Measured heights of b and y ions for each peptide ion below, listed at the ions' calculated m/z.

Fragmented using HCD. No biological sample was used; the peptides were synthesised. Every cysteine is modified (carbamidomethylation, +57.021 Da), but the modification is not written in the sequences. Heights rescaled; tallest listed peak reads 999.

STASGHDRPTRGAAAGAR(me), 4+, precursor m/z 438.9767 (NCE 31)
1. 189.09 = 50 = b2
2. 366.55 = 70 = y11^3
3. 404.89 = 10 = y12^3
4. 450.58 = 20 = y13^3
5. 469.58 = 80 = y14^3
6. 471.27 = 40 = y10^2
7. 498.59 = 390 = y15^3
8. 522.27 = 999 = y16^3
9. 549.32 = 40 = y11^2
10. 555.96 = 140 = y17^3

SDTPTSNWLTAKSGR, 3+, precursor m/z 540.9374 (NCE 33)
1. 175.12 = 60 = y1
2. 203.07 = 470 = b2
3. 224.14 = 20 = y4^2
4. 232.14 = 40 = y2
5. 259.66 = 40 = y5^2
6. 304.11 = 160 = b3
7. 310.18 = 100 = y6^2
8. 319.17 = 190 = y3
9. 366.72 = 40 = y7^2
10. 447.27 = 150 = y4
11. 459.76 = 80 = y8^2
12. 516.78 = 130 = y9^2
13. 518.30 = 230 = y5
14. 560.30 = 400 = y10^2
15. 610.82 = 559 = y11^2
16. 619.35 = 659 = y6
17. 659.35 = 999 = y12^2
18. 709.87 = 120 = y13^2
19. 732.44 = 320 = y7
20. 918.52 = 140 = y8
21. 1032.56 = 70 = y9
22. 1119.59 = 110 = y10
23. 1220.64 = 50 = y11

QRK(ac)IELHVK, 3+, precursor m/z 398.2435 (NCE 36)
1. 147.11 = 410 = y1
2. 192.12 = 120 = y3^2
3. 228.14 = 140 = b3^2
4. 246.18 = 360 = y2
5. 248.67 = 50 = y4^2
6. 285.17 = 999 = b2
7. 349.20 = 20 = b5^2
8. 383.24 = 410 = y3
9. 455.27 = 549 = b3
10. 474.27 = 20 = b7^2
11. 496.32 = 170 = y4
12. 532.83 = 20 = y8^2
13. 568.36 = 80 = b4
14. 625.37 = 130 = y5
15. 697.40 = 210 = b5
16. 738.45 = 20 = y6
17. 810.48 = 100 = b6

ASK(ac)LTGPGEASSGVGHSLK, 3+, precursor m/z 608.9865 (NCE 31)
1. 147.11 = 120 = y1
2. 159.08 = 90 = b2
3. 260.20 = 30 = y2
4. 329.18 = 440 = b3
5. 347.23 = 120 = y3
6. 349.20 = 70 = y7^2
7. 392.72 = 110 = y8^2
8. 436.24 = 110 = y9^2
9. 442.27 = 120 = b4
10. 471.75 = 90 = y10^2
11. 484.29 = 70 = y4
12. 536.28 = 30 = y11^2
13. 541.31 = 280 = y5
14. 543.31 = 110 = b5
15. 564.79 = 40 = y12^2
16. 600.34 = 150 = b6
17. 613.31 = 939 = y13^2
18. 640.38 = 70 = y6
19. 641.82 = 929 = y14^2
20. 692.35 = 999 = y15^2
21. 697.40 = 390 = y7
22. 748.89 = 559 = y16^2
23. 754.41 = 90 = b8
24. 784.43 = 440 = y8
25. 833.94 = 90 = y17^2
26. 871.46 = 739 = y9
27. 883.45 = 80 = b9
28. 942.50 = 509 = y10
29. 954.49 = 20 = b10
30. 1071.54 = 80 = y11
31. 1128.55 = 190 = b12
32. 1225.62 = 40 = y13
33. 1282.64 = 80 = y14

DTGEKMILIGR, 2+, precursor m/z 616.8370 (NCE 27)
1. 175.12 = 60 = y1
2. 217.08 = 80 = b2
3. 232.14 = 140 = y2
4. 274.10 = 40 = b3
5. 345.22 = 100 = y3
6. 403.15 = 110 = b4
7. 415.77 = 120 = y7^2
8. 458.31 = 230 = y4
9. 480.29 = 50 = y8^2
10. 508.80 = 350 = y9^2
11. 531.24 = 40 = b5
12. 559.32 = 999 = y10^2
13. 571.39 = 300 = y5
14. 662.28 = 110 = b6
15. 702.43 = 569 = y6
16. 775.37 = 100 = b7
17. 830.53 = 290 = y7
18. 888.45 = 90 = b8
19. 959.57 = 50 = y8
20. 1001.53 = 70 = b9
21. 1016.59 = 110 = y9
22. 1058.56 = 20 = b10

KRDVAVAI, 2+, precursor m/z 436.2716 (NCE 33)
1. 132.10 = 946 = y1
2. 203.14 = 999 = y2
3. 250.15 = 32 = b4^2
4. 285.20 = 42 = b2
5. 285.67 = 179 = b5^2
6. 335.21 = 294 = b6^2
7. 370.72 = 105 = b7^2
8. 400.23 = 84 = b3
9. 499.30 = 126 = b4
10. 570.34 = 799 = b5
11. 669.40 = 904 = b6
12. 740.44 = 547 = b7
13. 743.44 = 11 = y7